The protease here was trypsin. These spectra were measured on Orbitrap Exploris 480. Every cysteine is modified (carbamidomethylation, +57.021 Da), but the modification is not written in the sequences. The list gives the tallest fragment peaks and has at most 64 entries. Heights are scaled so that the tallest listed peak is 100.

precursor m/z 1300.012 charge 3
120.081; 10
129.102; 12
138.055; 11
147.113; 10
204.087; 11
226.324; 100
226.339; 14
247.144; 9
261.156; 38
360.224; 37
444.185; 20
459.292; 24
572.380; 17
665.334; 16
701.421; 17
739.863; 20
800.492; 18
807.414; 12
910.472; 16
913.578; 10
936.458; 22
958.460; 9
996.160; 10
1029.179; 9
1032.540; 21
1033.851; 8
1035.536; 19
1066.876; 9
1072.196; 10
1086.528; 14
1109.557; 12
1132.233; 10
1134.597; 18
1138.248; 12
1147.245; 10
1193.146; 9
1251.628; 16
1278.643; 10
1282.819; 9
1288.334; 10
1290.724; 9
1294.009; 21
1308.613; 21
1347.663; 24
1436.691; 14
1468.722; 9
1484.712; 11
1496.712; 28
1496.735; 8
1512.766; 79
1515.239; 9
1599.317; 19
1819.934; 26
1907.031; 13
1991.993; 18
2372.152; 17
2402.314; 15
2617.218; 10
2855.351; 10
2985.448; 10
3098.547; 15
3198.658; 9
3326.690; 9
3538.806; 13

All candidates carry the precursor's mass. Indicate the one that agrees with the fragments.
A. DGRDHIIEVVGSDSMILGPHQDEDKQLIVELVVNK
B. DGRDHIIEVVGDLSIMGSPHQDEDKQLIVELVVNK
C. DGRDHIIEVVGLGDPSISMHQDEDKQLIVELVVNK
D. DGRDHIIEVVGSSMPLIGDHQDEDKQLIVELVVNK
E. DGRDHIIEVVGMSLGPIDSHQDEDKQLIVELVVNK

Option D: DGRDHIIEVVGSSMPLIGDHQDEDKQLIVELVVNK.

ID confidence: highly likely
Peak labels:
129.102: y1-H2O
147.113: y1
261.156: y2
360.224: y3
444.185: b4
459.292: y4
572.380: y5
701.421: y6
739.863: b14-H2O²⁺
800.492: y7
807.414: b7
910.472: b17²⁺
913.578: y8
936.458: b8
1035.536: b9
1134.597: b10
1193.146: y21-NH3²⁺
1278.643: b12
1282.819: y11
1294.009: parent-H2O³⁺
1308.613: b24²⁺
1347.663: b13-H2O
1436.691: b26²⁺
1468.722: a14
1484.712: b27-NH3²⁺
1496.712: b14
1599.317: b29²⁺
1819.934: b17
1907.031: y16
1991.993: b19
2372.152: b22
2402.314: y21
2855.351: b26-NH3
2985.448: b27
3098.547: b28
3326.690: b30
3538.806: b32